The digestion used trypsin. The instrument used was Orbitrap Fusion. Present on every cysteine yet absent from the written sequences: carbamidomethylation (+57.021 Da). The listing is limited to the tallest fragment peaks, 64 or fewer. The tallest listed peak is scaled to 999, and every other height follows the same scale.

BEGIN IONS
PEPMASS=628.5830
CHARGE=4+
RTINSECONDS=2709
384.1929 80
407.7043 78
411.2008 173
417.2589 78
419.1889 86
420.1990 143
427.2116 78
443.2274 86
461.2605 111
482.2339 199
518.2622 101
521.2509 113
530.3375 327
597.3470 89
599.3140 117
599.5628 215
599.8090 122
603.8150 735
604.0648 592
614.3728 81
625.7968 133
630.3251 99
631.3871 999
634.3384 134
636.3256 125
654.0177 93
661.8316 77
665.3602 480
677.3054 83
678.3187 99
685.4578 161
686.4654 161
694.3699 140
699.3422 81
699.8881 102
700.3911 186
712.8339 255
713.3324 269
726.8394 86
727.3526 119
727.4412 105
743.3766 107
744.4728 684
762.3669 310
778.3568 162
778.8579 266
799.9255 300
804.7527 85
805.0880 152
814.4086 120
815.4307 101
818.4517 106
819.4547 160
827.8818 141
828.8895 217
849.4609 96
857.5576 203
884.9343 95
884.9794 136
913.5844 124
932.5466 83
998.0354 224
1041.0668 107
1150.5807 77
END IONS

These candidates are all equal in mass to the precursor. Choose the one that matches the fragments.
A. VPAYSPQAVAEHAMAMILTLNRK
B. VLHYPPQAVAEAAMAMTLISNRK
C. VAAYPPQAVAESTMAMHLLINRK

Choose A, VPAYSPQAVAEHAMAMILTLNRK. Matching the b and y ions to the spectrum gives 18 for A, 2 for B and 4 for C.

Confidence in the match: confident, 99%
Labelled peaks: {"y3": 417.2589, "y4": 530.3375, "y5": 631.3871, "y6": 744.4728, "y7": 857.5576, "y12^2": 699.8881, "y14^2": 799.9255, "y15^2": 849.4609, "y16^2": 884.9794, "y18^3": 665.3602, "y19^3": 694.3699, "y22^3": 804.7527, "y22^4": 603.8150, "b5": 518.2622, "b7": 743.3766, "b8": 814.4086, "b14^2": 726.8394, "b15^2": 762.3669, "b16^2": 827.8818, "y6-NH3": 727.4412, "PAYS internal": 419.1889, "y22^4 13C": 604.0648, "y22^3 13C": 805.0880}